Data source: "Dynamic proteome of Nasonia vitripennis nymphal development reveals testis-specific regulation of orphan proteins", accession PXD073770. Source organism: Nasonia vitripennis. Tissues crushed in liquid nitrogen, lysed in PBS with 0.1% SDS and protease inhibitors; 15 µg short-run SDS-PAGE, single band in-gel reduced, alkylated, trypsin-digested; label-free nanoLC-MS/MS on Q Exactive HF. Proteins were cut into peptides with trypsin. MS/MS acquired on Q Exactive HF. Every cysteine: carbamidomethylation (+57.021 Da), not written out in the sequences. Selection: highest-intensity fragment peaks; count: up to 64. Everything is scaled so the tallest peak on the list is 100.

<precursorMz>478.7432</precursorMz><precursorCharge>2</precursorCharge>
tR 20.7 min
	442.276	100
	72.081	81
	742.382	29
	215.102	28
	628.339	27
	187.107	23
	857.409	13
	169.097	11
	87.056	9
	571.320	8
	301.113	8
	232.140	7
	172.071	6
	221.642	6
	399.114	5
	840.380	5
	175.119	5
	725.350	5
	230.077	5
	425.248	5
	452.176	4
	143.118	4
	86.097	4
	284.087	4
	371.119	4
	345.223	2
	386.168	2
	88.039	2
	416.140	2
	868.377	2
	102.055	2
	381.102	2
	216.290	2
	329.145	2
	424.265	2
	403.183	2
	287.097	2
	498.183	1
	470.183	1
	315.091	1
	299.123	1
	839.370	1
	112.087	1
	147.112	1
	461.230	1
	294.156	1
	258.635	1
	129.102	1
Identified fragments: 72.081 = Imm-V, 86.097 = Imm-L/I, 87.056 = Imm-N, 88.039 = Imm-D, 102.055 = Imm-E, 112.087 = Imm-R-NH3, 172.071 = internal NG, 175.119 = y1+, 187.107 = a2+, 215.102 = b2+, 221.642 = y4++, 230.077 = internal DN, 232.140 = y2+, 287.097 = internal DNG, 301.113 = internal NGE, 329.145 = b3+, 345.223 = y3+, 386.168 = b4+, 416.140 = internal DNGE, 424.265 = y4-H2O+, 425.248 = y4-NH3+, 442.276 = y4+, 498.183 = b5-NH3+, 571.320 = y5+, 628.339 = y6+, 725.350 = b7+, 742.382 = y7+, 840.380 = y8-NH3+, 857.409 = y8+
Best candidate: VDNGEPLGR
Assignment confidence: 99%
Precursor mass error: -0.5 ppm
Share of listed intensity explained: 89%
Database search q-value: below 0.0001
From protein: Heat shock protein 83 (A0A7M7GKI1)
Position in protein: 173-181
Taxon: Nasonia vitripennis
Measured neutral mass: 955.472 Da